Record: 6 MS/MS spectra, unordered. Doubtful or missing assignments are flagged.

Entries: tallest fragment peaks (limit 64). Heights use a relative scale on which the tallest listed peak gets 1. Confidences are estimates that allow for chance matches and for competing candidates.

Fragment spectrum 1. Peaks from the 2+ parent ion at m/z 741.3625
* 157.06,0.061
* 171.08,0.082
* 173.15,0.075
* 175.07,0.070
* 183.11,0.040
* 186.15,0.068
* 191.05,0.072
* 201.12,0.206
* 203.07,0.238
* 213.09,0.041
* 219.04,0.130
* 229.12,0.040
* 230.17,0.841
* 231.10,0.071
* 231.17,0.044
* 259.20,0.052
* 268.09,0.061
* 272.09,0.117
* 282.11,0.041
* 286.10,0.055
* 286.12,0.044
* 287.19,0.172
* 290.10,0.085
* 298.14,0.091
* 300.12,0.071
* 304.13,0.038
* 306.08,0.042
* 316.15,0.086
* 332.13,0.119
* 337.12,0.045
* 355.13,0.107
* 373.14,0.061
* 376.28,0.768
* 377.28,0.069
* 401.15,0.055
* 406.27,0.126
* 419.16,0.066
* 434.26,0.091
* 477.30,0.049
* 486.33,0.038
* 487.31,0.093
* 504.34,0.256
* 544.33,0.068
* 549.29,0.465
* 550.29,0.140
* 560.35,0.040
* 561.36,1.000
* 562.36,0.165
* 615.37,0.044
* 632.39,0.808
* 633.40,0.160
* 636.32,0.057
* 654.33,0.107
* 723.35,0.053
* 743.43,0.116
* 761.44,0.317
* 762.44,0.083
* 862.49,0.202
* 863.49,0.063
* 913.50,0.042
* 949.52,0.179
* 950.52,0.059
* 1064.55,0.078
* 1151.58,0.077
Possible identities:
1. (tmt)-VGM(ox)VETNSQ(deam)DR (prob. 60%)
2. (tmt)-VGM(ox)VETN(deam)SQDR (prob. 35%)
Localization is not certain.
Fragment assignments under the best match: y1-H2O+ = 157.06; y1+ = 175.07; y2-H2O+ = 272.09; y2+ = 290.10; y3-H2O+ = 401.15; y3+ = 419.16; b4+ = 632.39; b4+ 13C = 633.40; b5-H2O+ = 743.43; b5+ = 761.44; b5+ 13C = 762.44; b6+ = 862.49; b6+ 13C = 863.49; y8+ = 949.52; y8+ 13C = 950.52

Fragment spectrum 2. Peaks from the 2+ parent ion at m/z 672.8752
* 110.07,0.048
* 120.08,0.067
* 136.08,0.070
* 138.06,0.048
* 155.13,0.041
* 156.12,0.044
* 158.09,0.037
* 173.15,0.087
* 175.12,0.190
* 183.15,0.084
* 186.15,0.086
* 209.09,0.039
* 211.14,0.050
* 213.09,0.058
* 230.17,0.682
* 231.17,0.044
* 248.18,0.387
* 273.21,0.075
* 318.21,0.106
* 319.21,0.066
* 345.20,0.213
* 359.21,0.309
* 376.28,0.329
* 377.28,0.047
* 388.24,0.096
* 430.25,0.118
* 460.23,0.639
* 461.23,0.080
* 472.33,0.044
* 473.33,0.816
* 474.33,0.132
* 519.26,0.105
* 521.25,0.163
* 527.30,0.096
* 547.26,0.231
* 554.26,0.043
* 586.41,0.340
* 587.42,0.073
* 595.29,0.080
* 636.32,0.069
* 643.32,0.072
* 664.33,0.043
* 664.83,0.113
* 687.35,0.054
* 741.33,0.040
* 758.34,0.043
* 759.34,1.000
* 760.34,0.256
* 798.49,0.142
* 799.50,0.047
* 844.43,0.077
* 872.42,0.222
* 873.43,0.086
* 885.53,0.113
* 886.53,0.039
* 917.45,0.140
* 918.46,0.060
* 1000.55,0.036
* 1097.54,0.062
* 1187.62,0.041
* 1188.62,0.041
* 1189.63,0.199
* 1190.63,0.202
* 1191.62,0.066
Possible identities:
1. (tmt)-Q(deam)NLDPNGK(tmt) (prob. 40%)
2. (tmt)-DELQEGLRR (prob. 15%)
The evidence is split between these peptides.
Fragment assignments under the best match: b1+ = 359.21; y1+ = 376.28; y1+ 13C = 377.28; b2+ = 473.33; b2+ 13C = 474.33; y3+ = 547.26; b3+ = 586.41; b3+ 13C = 587.42; p-NH3++ = 664.83; y5-H2O+ = 741.33; y5+ = 759.34; y5+ 13C = 760.34; b5+ = 798.49; b5+ 13C = 799.50; y6+ = 872.42; y6+ 13C = 873.43

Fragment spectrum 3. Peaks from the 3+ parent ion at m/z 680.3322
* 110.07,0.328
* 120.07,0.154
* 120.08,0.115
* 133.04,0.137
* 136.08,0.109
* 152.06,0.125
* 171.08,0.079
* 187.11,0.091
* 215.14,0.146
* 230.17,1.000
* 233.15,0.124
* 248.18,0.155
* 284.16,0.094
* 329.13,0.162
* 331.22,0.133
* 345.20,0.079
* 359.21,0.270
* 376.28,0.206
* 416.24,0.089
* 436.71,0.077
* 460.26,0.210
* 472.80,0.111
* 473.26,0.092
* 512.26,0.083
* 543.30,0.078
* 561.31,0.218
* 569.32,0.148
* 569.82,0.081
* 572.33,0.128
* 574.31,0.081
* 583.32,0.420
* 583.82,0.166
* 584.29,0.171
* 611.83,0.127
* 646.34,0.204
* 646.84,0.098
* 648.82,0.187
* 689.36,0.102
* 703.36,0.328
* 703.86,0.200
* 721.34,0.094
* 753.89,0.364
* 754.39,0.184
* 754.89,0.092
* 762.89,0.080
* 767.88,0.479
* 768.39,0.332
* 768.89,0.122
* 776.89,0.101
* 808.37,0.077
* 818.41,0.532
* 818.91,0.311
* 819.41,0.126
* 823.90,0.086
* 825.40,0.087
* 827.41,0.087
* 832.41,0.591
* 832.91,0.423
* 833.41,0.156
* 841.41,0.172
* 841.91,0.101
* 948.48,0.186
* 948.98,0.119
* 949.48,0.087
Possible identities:
1. (tmt)-ESSVERDEEN(deam)EEK(tmt) (prob. 85%)
Elemental formula: C77[13C]8H137N19[15N]2O36; Mass error: +0.2 ppm
Fragment assignments: a1+ = 331.22; b1+ = 359.21; y1+ = 376.28; b10++ = 703.36; y10++ = 753.89; b11++ = 767.88; b12++ = 832.41

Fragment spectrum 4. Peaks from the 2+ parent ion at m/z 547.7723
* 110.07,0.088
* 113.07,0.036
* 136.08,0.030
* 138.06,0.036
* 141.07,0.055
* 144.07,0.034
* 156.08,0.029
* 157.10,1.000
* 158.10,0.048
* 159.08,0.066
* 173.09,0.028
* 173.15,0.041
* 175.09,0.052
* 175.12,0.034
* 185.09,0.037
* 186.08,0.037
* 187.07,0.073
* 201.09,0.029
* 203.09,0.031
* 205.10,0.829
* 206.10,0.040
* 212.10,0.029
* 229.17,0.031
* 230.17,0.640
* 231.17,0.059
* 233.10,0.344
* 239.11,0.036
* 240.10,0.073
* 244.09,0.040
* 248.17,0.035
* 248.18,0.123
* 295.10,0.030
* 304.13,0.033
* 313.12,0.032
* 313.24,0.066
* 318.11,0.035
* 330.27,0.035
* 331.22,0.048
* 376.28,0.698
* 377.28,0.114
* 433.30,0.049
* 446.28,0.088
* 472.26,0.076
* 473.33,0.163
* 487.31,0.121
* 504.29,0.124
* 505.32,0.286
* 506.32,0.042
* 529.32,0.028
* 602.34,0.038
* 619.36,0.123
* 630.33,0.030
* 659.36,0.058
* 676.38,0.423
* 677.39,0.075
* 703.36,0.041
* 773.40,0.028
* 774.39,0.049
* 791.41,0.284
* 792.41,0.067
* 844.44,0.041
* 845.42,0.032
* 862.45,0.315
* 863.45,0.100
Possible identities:
1. (tmt)-M(ox)ELGDQ(deam)R (prob. 95%)
Elemental formula: C41[13C]4H76N11[15N]O17S; Mass error: +2.2 ppm
Fragment assignments: y1-H2O+ = 157.10; y1+ = 175.09; y2+ = 304.13; b3+ = 619.36; b4+ = 676.38; b4+ 13C = 677.39; b5-H2O+ = 773.40; b5+ = 791.41; b5+ 13C = 792.41

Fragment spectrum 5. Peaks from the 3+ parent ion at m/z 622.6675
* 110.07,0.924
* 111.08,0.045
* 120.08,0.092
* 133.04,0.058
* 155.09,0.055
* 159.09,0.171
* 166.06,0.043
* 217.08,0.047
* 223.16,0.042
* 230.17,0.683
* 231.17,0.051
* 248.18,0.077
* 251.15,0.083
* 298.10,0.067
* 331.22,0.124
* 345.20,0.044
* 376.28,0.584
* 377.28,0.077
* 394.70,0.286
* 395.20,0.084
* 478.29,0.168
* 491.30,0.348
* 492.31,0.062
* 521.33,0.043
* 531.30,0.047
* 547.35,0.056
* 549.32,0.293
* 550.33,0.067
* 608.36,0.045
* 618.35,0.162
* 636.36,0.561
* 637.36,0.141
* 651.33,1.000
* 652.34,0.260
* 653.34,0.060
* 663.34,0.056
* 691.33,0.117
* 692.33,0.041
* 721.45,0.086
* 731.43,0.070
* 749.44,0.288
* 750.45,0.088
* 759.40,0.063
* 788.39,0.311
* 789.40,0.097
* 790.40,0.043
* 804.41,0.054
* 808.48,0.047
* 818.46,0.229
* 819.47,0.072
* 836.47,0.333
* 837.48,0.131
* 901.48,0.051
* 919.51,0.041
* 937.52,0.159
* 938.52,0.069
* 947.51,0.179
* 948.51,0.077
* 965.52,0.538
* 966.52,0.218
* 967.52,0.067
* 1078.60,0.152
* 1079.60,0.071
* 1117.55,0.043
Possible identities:
1. (tmt)-M(ox)Q(deam)SQDELVAQ(deam)IK(tmt) (prob. 50%)
2. (tmt)-M(ox)QSQ(deam)DELVAQ(deam)IK(tmt) (prob. 50%)
Localization is not certain.
Fragment assignments under the best match: y1+ = 376.28; y5++ = 394.70; a2+ = 478.29; y3+ = 618.35; b4+ = 721.45; y5+ = 788.39; y5+ 13C = 789.40; b5-H2O+ = 818.46; b5+ = 836.47; b5+ 13C = 837.48; y6+ = 901.48; b6-H2O+ = 947.51; b6-H2O+ 13C = 948.51; b6+ = 965.52; b6+ 13C = 966.52; b7+ = 1078.60; b7+ 13C = 1079.60

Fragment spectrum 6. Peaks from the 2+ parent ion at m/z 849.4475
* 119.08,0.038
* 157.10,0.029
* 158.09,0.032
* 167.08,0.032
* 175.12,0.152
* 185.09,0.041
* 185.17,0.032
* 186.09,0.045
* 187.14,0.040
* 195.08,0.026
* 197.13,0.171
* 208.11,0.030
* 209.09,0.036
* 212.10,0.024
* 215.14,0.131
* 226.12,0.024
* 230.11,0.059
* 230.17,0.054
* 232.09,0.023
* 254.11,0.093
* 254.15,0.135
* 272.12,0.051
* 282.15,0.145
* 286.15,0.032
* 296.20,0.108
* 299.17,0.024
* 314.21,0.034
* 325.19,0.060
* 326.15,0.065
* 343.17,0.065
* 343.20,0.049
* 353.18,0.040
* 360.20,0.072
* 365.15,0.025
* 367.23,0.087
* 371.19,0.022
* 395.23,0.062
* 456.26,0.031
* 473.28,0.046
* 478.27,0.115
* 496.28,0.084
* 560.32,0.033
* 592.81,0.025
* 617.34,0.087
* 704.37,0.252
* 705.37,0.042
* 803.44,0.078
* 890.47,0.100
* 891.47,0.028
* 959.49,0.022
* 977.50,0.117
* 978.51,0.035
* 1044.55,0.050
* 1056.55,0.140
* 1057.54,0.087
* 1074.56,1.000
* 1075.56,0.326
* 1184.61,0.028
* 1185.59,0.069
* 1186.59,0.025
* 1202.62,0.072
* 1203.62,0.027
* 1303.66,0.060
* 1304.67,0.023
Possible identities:
1. (tmt)-LIWM(ox)TSPSFQSR (prob. 99%)
Elemental formula: C74[13C]4H121N18[15N]O21S; Mass error: -0.3 ppm
Fragment assignments: y1-H2O+ = 157.10; y1-NH3+ = 158.09; y1+ = 175.12; b1+ = 343.17; b2+ = 456.26; y6-NH3+ = 704.37; y6-NH3+ 13C = 705.37; b5+ = 890.47; b6-H2O+ = 959.49; b6+ = 977.50; b6+ 13C = 978.51; y9+ or b7-H2O+ = 1056.55; b7+ = 1074.56; b7+ 13C = 1075.56

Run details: The biological source of the sample is Mus musculus. Fragment m/z values are accurate only to about 0.5.